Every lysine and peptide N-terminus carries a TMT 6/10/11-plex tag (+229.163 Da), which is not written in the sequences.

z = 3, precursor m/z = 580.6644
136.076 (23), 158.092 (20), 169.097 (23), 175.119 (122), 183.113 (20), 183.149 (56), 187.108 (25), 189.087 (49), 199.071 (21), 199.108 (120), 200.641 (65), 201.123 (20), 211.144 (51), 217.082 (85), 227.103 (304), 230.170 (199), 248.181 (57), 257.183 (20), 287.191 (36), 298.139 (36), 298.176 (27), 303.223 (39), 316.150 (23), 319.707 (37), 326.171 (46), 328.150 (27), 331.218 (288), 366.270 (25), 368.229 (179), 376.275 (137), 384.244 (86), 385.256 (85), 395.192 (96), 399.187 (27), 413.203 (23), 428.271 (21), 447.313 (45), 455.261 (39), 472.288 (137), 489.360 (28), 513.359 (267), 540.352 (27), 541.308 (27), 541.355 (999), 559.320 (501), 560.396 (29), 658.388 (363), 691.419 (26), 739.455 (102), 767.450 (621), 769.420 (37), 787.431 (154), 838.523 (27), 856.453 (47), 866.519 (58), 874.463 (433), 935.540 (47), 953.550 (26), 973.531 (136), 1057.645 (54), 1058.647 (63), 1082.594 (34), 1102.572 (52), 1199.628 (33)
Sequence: TPIPEVSEVSSPIR (99%)
Modifications: only the fixed ones; Precursor error: +2.6 ppm; Explained intensity: 86%; Bonds covered: 12 of 13; Protein's organism: Drosophila melanogaster
Fragment matches:
y1: 175.119
y3: 385.256
y4: 472.288
y5: 559.320
y6: 658.388
y7: 787.431
y8: 874.463
y9: 973.531
y10: 1102.572
y11: 1199.628
b1: 331.218
b2: 428.271
b3: 541.355
b5: 767.450
b6: 866.519
b7: 953.550
b8: 1082.594
y1-NH3: 158.092
y3-NH3: 368.229
y4-NH3: 455.261
y5-H2O: 541.308
y7-H2O: 769.420
y8-H2O: 856.453
b7-H2O: 935.540
a1: 303.223
a3: 513.359
a5: 739.455
a6: 838.523
int(VS-H2O): 169.097
int(PI-CO): 183.149
int(VS): 187.108
int(SE-CO): 189.087
int(SE-H2O): 199.071
int(PE-CO): 199.108
int(PI): 211.144
int(SE): 217.082
int(PE): 227.103
int(EVS-H2O): 298.139
int(SPI): 298.176
int(EVS): 316.150
int(PEV): 326.171
int(PEVS): 413.203
cleaved tag: 230.170

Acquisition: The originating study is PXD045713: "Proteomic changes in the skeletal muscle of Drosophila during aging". The sample was prepared from Drosophila melanogaster. Experimental condition: run type: fraction series; strain: w1118; material: thorax (skeletal muscle), male; mixed conditions: age 1 week and 8 weeks; fraction: 13. Protein cleavage by trypsin. Instrument: Orbitrap Fusion, HCD.